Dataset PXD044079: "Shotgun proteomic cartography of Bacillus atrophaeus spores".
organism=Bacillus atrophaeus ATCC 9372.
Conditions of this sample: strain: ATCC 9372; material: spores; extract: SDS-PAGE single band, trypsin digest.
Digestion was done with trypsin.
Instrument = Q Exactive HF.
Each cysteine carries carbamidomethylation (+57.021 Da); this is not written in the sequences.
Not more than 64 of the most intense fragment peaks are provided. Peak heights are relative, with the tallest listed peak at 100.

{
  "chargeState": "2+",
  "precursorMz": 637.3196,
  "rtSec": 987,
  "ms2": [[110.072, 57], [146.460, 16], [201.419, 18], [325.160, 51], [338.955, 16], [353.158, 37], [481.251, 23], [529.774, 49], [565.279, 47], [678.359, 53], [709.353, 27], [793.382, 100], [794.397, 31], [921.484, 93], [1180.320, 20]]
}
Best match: SGAHKDIMSATR (probable)
Modifications: none | Formula: C51H88N18O18S | Precursor error: +0.1 ppm | Cleavages seen: 5 of 11 | Species: Bacillus atrophaeus | Stretches of unproven order: S1-A3, M8-R12
Ion assignments: 110.072 is immonium H, 325.160 is a4, 353.158 is b4, 481.251 is b5, 529.774 is y9^2, 565.279 is y5, 678.359 is y6, 709.353 is b7, 793.382 is y7, 921.484 is y8